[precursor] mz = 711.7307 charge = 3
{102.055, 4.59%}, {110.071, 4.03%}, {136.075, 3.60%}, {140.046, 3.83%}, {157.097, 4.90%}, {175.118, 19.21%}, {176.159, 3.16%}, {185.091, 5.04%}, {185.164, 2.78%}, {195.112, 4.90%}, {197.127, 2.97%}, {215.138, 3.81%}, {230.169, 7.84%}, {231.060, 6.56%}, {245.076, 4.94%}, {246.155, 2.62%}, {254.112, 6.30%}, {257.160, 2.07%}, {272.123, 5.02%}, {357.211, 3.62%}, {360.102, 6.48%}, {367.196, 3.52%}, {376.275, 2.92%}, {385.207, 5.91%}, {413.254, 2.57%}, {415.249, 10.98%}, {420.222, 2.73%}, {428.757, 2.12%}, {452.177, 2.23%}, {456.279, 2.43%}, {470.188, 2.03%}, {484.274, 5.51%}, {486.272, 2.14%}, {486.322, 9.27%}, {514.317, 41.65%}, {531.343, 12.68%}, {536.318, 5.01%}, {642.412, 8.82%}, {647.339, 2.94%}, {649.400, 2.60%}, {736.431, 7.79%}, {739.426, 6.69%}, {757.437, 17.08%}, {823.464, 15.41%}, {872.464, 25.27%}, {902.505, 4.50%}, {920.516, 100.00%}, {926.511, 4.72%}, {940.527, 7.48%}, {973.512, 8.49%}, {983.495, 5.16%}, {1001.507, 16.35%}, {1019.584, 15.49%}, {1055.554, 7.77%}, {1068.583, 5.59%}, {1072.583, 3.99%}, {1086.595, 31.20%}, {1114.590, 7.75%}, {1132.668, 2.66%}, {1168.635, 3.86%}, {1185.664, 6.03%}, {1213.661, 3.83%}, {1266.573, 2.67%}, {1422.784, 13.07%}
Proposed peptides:
1) QGVK(+229.16)DDEIVPSSIVYVR - 99%
Chemical formula: C92[13C]4H158N23[15N]O30
Calculated monoisotopic mass: 2132.1680 Da
Error: +1.1 ppm
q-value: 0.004
Measured neutral mass: 2132.170 Da
Interpreted peaks: 102.055 E immonium, 136.075 Y immonium, 157.097 internal GV, 175.118 y1, 185.091 internal PS, 197.127 internal VP, 230.169 tag ion, 231.060 internal DD, 245.076 internal DE, 254.112 internal PSS-H2O, 257.160 a3, 272.123 internal PSS, 360.102 internal DDE, 385.207 internal PSSI, 420.222 y3-NH3, 484.274 internal PSSIV, 536.318 y4, 642.412 b4, 647.339 b10-NH3^2, 649.400 y5, 736.431 y6, 739.426 b5-H2O, 757.437 b5, 823.464 y7, 872.464 b6, 902.505 y8-H2O, 920.516 y8, 973.512 a7, 983.495 b7-H2O, 1001.507 b7, 1019.584 y9, 1086.595 a8, 1114.590 b8, 1132.668 y10, 1185.664 a9, 1213.661 b9

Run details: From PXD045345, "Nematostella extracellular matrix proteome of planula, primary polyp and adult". The sample comes from Nematostella vectensis. Conditions of this sample: material: decellularized mesoglea (extracellular matrix). The enzyme used for digestion was trypsin. Spectrometer: Q Exactive.